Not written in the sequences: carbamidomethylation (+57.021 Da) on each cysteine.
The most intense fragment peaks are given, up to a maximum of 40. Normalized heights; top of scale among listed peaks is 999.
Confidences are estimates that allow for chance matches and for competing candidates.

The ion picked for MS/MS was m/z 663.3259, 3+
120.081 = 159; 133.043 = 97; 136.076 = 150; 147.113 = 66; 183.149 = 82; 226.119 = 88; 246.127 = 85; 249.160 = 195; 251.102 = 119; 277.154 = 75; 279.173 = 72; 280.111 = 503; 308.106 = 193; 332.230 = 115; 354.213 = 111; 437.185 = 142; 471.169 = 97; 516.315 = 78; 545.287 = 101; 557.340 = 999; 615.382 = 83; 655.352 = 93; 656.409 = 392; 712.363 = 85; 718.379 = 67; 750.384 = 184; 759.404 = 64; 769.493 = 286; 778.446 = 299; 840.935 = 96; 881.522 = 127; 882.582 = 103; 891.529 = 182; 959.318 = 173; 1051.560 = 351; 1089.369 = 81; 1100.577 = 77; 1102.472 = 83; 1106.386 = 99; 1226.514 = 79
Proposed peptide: CFYNSDGDFLIVPQKGK - 99%
Mods: only the fixed ones
Calculated mass: 1986.9509 Da
Cleavages seen: 9 of 16
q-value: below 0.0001
From protein: Homogentisate 1,2-dioxygenase (Hgd, O09173)
Protein's organism: Mus musculus
Neutral mass: 1986.956 Da
Order not shown by the fragments: C1-F2, N4-D8, P13-Q14, K15-G16
Marked peaks: imm. F = 120.081 | a1 = 133.043 | imm. Y = 136.076 | y1 = 147.113 | int(PQ) = 226.119 | y5^2+ = 279.173 | a2 = 280.111 | b2 = 308.106 | y3 = 332.230 | int(PQK) = 354.213 | b3 = 471.169 | y5 = 557.340 | y6 = 656.409 | y14^2+ = 759.404 | y7 = 769.493 | y15^2+ = 840.935 | y8 = 882.582 | b8 = 959.318 | b9-NH3 = 1089.369 | b9 = 1106.386

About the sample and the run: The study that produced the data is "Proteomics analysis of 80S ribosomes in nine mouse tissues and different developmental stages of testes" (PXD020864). Derived from Mus musculus. Recorded for this sample: material: kidney; time: adult; extract: 80S ribosome (monosome) proteins. The digesting enzyme was trypsin. Data were collected with HCD fragmentation on Orbitrap Fusion Lumos.